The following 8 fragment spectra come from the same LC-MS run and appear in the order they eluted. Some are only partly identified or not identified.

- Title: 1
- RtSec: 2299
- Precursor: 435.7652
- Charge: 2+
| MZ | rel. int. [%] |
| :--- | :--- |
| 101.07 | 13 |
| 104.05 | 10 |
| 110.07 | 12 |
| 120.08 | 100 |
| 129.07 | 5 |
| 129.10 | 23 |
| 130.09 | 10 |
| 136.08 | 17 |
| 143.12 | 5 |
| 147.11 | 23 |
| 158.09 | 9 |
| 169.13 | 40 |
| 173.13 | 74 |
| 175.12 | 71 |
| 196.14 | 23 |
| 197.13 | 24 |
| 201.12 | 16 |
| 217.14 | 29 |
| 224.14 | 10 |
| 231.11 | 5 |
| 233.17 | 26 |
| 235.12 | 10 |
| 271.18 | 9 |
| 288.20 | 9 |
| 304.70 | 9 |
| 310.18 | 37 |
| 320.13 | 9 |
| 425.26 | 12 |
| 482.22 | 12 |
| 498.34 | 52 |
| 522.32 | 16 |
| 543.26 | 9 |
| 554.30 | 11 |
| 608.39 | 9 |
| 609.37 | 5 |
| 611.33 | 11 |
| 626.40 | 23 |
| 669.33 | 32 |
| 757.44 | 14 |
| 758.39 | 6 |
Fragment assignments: 175.12 (y1); 288.20 (y2); 498.34 (y4); 626.40 (y5); 757.44 (y6); 158.09 (y1-NH3); 271.18 (y2-NH3); 609.37 (y5-NH3); 217.14 (a2); 101.07 (Imm-Q); 104.05 (Imm-M)
Likeliest peptide: IMQPILR
Match probability: 0.99
Modified residues: none | Monoisotopic mass: 869.5157 Da | Bond coverage: 5 of 6

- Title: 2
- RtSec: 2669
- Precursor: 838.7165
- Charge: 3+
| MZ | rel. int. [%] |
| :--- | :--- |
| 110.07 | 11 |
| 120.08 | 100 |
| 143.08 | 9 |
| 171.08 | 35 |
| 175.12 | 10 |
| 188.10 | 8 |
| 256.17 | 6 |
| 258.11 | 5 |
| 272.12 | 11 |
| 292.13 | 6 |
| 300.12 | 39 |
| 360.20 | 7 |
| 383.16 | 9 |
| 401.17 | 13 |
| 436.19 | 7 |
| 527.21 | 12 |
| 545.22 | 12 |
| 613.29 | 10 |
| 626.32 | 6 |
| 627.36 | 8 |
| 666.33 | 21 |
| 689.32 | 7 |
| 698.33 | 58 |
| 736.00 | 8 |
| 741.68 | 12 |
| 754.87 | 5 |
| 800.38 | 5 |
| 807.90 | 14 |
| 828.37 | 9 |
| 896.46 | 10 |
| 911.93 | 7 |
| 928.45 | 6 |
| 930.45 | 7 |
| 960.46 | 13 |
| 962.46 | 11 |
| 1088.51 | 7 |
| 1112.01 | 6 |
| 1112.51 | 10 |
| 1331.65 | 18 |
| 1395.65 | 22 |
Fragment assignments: 175.12 (y1); 360.20 (y3); 627.36 (y6); 960.46 (y9); 1088.51 (y10); 613.29 (y11++); 1395.65 (y13); 698.33 (y13++); 754.87 (y14++); 911.93 (y18++); 962.46 (y19++); 1112.01 (y22++); 741.68 (y22+++); 292.13 (b3); 896.46 (y9-CH4SO); 1331.65 (y13-CH4SO); 666.33 (y13-CH4SO++); 689.32 (y13-H2O++); 930.45 (y19-CH4SO++); 143.08 (int P(ox)G-CO); 171.08 (int P(ox)G); 258.11 (int GSP(ox)); 300.12 (int P(ox)GE); 401.17 (int P(ox)GET); 436.19 (int P(ox)GHQ); 545.22 (int P(ox)GETGS); 110.07 (Imm-H); 120.08 (Imm-F); 1112.51 (y22++ isotope)
Likeliest peptide: SGFP(ox)GETGSP(ox)GIP(ox)GHQGEM(ox)GPLGQR
Match probability: 0.35

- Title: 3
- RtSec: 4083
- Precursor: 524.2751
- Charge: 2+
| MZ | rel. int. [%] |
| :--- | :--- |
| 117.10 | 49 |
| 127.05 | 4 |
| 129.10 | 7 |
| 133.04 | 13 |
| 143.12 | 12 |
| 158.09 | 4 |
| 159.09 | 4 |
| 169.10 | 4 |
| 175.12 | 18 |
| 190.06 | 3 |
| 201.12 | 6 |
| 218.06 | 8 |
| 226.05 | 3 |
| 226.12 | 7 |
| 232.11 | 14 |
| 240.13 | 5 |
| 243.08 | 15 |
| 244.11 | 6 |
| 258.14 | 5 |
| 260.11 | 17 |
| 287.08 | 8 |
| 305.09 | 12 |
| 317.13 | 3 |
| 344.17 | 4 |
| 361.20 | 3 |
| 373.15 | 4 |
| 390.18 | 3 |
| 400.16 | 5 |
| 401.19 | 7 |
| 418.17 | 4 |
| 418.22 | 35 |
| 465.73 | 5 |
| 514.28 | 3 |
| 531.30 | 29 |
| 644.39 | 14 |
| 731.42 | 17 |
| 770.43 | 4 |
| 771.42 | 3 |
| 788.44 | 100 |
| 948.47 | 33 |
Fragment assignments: 175.12 (y1); 361.20 (y2); 418.22 (y3); 531.30 (y4); 644.39 (y5); 731.42 (y6); 788.44 (y7); 948.47 (y8); 260.11 (b2); 317.13 (b3); 158.09 (y1-NH3); 344.17 (y2-NH3); 401.19 (y3-NH3); 514.28 (y4-NH3); 770.43 (y7-H2O); 465.73 (y8-H2O++); 232.11 (a2); 190.06 (int C(cam)G-CO); 201.12 (int SL); 218.06 (int C(cam)G); 240.13 (int GSL-H2O); 244.11 (int GW); 258.14 (int GSL); 287.08 (int C(cam)GS-H2O); 305.09 (int C(cam)GS); 418.17 (int C(cam)GSL); 133.04 (Imm-C(cam)); 159.09 (Imm-W)
Likeliest peptide: VC(cam)GSLIGWR
Match probability: 0.99
Modified residues: carbamidomethylation on C2 | Monoisotopic mass: 1046.5331 Da | Bond coverage: 8 of 8 | Protein: Integrin beta-1 (ITGB1, P05556)

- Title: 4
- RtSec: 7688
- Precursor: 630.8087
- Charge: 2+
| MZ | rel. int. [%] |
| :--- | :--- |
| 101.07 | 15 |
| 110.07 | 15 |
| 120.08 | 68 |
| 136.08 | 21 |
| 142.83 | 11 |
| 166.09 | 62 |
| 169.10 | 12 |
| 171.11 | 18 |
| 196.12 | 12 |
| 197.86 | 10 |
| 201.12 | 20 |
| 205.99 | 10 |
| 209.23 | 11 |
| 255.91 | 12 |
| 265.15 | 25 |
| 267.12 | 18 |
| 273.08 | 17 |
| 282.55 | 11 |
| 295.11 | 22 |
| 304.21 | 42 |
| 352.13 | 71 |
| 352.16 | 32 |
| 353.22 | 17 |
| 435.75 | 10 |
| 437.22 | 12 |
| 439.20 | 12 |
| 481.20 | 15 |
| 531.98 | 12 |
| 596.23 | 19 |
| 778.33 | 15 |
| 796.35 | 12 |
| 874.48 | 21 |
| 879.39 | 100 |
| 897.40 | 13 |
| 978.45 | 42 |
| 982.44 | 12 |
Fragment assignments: 166.09 (y1); 265.15 (y2); 352.16 (b3); 481.20 (b4); 596.23 (b5); 796.35 (b7); 897.40 (b8); 778.33 (b7-H2O); 879.39 (b8-H2O); 978.45 (b9-H2O); 201.12 (int SL); 110.07 (Imm-H); 120.08 (Imm-F)
Likeliest peptide: DVHEDSLTVVF
Match probability: 0.99
Modified residues: none | Monoisotopic mass: 1259.6034 Da | Bond coverage: 7 of 10 | Protein: RNA-binding protein FXR1 (FXR1, P51114)

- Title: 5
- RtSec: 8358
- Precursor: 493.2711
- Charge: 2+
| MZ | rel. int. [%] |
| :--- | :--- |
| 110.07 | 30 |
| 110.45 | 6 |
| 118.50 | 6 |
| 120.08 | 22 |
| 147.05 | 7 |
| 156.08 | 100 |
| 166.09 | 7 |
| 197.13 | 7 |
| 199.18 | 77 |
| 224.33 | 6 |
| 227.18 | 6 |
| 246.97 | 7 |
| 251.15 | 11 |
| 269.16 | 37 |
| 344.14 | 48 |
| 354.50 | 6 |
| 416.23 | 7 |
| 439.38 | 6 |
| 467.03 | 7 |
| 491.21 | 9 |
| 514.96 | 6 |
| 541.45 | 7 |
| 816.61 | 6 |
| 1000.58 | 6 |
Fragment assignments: 156.08 (y1); 269.16 (y2); 416.23 (y3); 227.18 (b2); 251.15 (y2-H2O); 199.18 (a2); 344.14 (int LDD); 491.21 (int DDLF); 110.07 (Imm-H); 120.08 (Imm-F)
Likeliest peptide: ILDDLFLH
Match probability: 0.95
Modified residues: none | Monoisotopic mass: 984.5280 Da | Bond coverage: 4 of 7 | Protein: Arginine--tRNA ligase, cytoplasmic (RARS1, P54136)

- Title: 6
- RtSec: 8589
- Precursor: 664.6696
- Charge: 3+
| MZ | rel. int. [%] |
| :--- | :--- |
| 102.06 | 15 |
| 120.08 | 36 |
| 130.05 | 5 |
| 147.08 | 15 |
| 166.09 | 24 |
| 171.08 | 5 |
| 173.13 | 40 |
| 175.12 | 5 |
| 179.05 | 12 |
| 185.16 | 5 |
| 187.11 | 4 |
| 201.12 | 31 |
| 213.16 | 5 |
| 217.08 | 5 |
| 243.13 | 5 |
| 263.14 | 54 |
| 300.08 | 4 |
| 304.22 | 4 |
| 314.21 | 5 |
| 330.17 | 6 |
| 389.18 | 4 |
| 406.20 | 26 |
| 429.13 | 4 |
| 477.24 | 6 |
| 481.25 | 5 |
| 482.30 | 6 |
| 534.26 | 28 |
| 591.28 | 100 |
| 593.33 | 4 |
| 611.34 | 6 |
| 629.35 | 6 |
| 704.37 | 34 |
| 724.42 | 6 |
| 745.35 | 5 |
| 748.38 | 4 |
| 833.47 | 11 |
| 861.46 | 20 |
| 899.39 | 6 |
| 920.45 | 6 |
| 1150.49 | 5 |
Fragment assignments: 175.12 (y1); 406.20 (y4); 477.24 (y5); 534.26 (y6); 591.28 (y7); 704.37 (y8); 920.45 (y10); 1150.49 (y12); 201.12 (b2); 314.21 (b3); 629.35 (b6); 389.18 (y4-NH3); 611.34 (b6-H2O); 724.42 (b7-H2O); 173.13 (a2); 185.16 (int VL-CO); 187.11 (int SV); 213.16 (int VL); 217.08 (int ES); 243.13 (int LE); 330.17 (int LES); 102.06 (Imm-E)
Likeliest peptide: TVLESVLVDDSELGGAGSSR at M+1
Match probability: 0.99
Modified residues: none | Monoisotopic mass: 1989.9855 Da | Bond coverage: 11 of 19 | Protein: Prostaglandin D2 receptor 2 (PTGDR2, Q9Y5Y4)

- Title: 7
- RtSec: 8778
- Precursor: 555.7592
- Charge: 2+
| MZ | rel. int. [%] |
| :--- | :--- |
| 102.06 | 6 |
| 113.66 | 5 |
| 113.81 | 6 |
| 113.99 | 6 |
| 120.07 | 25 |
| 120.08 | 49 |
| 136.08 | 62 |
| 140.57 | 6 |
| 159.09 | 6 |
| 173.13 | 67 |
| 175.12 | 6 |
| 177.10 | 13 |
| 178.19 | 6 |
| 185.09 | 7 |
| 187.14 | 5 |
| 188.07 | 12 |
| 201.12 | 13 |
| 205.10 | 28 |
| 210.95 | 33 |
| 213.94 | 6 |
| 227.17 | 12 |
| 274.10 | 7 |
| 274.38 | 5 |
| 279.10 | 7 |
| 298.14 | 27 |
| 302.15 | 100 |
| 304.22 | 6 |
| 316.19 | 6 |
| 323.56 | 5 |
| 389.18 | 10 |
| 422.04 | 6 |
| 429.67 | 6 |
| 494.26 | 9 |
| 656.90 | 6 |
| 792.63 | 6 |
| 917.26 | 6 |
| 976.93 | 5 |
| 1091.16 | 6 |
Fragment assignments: 205.10 (y1); 302.15 (y2); 389.18 (y3); 201.12 (b2); 298.14 (b3-H2O); 173.13 (a2); 185.09 (int SP); 274.10 (int DGT); 120.08 (Imm-F); 159.09 (Imm-W)
Likeliest peptide: SLDGTTFSPW
Match probability: 0.70

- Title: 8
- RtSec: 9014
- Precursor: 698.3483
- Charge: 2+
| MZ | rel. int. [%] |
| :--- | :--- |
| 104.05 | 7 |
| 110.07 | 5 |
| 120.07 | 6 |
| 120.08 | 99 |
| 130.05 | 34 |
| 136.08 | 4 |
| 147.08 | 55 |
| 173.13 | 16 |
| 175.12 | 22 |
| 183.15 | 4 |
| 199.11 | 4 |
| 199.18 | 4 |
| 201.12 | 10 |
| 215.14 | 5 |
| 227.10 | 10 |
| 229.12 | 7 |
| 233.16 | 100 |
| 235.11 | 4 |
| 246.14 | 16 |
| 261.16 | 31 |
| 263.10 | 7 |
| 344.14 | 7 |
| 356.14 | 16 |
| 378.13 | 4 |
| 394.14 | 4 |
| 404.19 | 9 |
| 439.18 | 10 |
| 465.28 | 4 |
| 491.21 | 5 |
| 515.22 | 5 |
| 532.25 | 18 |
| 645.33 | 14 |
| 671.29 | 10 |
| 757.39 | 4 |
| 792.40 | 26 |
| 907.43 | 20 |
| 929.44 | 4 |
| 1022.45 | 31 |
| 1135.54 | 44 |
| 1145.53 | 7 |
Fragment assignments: 175.12 (y1); 404.19 (y3); 532.25 (y4); 645.33 (y5); 792.40 (y6); 907.43 (y7); 1022.45 (y8); 1135.54 (y9); 261.16 (b2); 515.22 (y4-NH3); 233.16 (a2); 201.12 (int LD-CO); 229.12 (int LD); 235.11 (int DF-CO); 263.10 (int DF); 344.14 (int LDD); 378.13 (int DDF); 491.21 (int LDDF); 120.08 (Imm-F)
Likeliest peptide: FILDDFIQNDR
Match probability: 0.99
Modified residues: none | Monoisotopic mass: 1394.6830 Da | Bond coverage: 8 of 10 | Protein: ATP-dependent RNA helicase A (DHX9, Q08211)

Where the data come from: Sample source (organism): Homo sapiens. Experimental condition: material: brain microvessels; extract: tryptic peptides (FASP). Digestion of the proteins employed trypsin. Instrument = Q Exactive HF; fragmentation = HCD.